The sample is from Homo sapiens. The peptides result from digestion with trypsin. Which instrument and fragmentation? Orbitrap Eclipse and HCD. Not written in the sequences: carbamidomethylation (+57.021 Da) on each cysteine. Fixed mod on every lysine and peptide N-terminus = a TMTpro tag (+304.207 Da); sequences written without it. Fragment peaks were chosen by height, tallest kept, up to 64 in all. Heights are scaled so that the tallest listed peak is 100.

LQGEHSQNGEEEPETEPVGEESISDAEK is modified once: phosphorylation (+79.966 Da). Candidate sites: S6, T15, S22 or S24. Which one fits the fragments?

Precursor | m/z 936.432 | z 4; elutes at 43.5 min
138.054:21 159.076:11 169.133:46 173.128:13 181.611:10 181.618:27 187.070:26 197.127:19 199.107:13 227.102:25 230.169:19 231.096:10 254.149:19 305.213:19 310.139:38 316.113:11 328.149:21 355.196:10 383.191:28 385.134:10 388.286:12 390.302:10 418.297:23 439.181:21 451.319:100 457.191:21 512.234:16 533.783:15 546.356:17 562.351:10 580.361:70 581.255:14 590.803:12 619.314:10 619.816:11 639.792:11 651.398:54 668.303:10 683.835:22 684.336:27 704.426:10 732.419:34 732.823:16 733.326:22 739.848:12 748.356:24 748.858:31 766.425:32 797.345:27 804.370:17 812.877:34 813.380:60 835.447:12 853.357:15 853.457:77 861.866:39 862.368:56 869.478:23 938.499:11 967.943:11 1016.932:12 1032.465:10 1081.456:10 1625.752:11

The ions b10^2 at 732.823, b11^2 at 797.345 and b12^2 at 861.866 fit S6 and not T15. Checked against b10^2 at 732.823, b11^2 at 797.345 and b12^2 at 861.866: S6 fits, no fit for S22. S6, not S24, is consistent with b11^2 at 797.345, y5 at 853.457 and b12^2 at 861.866. The site is S6, that is, LQGEHS(+79.97)QNGEEEPETEPVGEESISDAEK.

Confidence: confident
Interpreted peaks:
| m/z | ion |
|---|---|
| 451.319 | y1 |
| 580.361 | y2 |
| 651.398 | y3 |
| 766.425 | y4 |
| 853.457 | y5 |
| 418.297 | b1 |
| 546.356 | b2 |
| 732.419 | b4 |
| 869.478 | b5 |
| 639.792 | b8^2 |
| 668.303 | b9^2 |
| 732.823 | b10^2 |
| 797.345 | b11^2 |
| 861.866 | b12^2 |
| 562.351 | y2-H2O |
| 835.447 | y5-H2O |
| 938.499 | b6-H3PO4 |
| 533.783 | b7-H3PO4^2 |
| 590.803 | b8-H3PO4^2 |
| 619.314 | b9-H3PO4^2 |
| 683.835 | b10-H3PO4^2 |
| 748.356 | b11-H3PO4^2 |
| 812.877 | b12-H3PO4^2 |
| 853.357 | b12-NH3^2 |
| 1016.932 | b15-NH3^2 |
| 390.302 | a1 |
| 704.426 | a4 |
| 159.076 | int. GE-CO |
| 169.133 | int. PV-CO |
| 187.070 | int. GE |
| 197.127 | int. PV |
| 199.107 | int. EP-CO |
| 227.102 | int. EP |
| 231.096 | int. ET |
| 254.149 | int. PVG |
| 310.139 | int. PET-H2O |
| 316.113 | int. GEE |
| 328.149 | int. PET |
| 383.191 | int. EPVG |
| 457.191 | int. EPET |
| 512.234 | int. PVGEE |
| 305.213 | cleaved tag |
| 619.816 | b9-H3PO4^2 M+1 |
| 684.336 | b10-H3PO4^2 M+1 |
| 733.326 | b10^2 M+1 |
| 748.858 | b11-H3PO4^2 M+1 |
| 813.380 | b12-H3PO4^2 M+1 |
| 862.368 | b12^2 M+1 |